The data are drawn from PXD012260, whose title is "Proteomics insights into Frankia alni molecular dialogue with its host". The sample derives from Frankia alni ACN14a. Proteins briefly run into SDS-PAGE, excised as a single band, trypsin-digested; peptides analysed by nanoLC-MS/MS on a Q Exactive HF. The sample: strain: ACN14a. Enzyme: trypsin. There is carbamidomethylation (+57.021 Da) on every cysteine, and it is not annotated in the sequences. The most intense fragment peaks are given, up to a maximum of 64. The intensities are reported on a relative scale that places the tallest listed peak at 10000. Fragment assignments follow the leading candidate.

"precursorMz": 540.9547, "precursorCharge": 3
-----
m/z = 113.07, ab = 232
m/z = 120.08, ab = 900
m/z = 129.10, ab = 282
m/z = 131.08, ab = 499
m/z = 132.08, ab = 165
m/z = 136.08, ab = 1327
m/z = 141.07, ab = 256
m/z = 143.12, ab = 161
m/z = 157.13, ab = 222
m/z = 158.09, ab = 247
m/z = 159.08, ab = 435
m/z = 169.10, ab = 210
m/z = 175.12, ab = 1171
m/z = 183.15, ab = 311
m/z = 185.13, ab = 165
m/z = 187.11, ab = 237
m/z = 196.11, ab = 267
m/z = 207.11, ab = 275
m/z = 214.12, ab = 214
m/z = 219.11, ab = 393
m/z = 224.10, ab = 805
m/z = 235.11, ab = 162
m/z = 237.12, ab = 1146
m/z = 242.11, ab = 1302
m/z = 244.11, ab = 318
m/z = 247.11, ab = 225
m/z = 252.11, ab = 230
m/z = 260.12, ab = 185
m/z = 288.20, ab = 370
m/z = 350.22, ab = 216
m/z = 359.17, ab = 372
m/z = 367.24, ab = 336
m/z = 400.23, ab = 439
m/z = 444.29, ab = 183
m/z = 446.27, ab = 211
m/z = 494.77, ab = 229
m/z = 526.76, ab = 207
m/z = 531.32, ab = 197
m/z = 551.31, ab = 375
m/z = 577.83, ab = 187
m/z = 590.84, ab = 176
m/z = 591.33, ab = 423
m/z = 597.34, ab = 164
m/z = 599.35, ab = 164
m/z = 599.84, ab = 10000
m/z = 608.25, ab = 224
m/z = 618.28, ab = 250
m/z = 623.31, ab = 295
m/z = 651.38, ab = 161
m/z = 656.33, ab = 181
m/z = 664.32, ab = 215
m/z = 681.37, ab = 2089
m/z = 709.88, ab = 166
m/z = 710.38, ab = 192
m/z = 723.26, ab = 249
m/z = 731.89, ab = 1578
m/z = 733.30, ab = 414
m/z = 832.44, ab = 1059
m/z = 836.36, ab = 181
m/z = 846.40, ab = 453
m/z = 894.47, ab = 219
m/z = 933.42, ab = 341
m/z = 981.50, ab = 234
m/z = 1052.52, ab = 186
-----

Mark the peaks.
- y1, 175.12
- y4, 446.27
- y8, 832.44
- y9^2+, 494.77
- y10^2+, 551.31
- y11^2+, 599.84
- y12^2+, 681.37
- y13^2+, 731.89
- b2, 159.08
- b3, 260.12
- y1-17, 158.09
- y11-18^2+, 590.84
- y11-17^2+, 591.33
- b2-18, 141.07
- b3-18, 242.11
- a2, 131.08
- internal PLR, 367.24
- imm Y, 136.08

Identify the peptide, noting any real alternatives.
GTTYPLRPGTMTIGR (prob. 99%)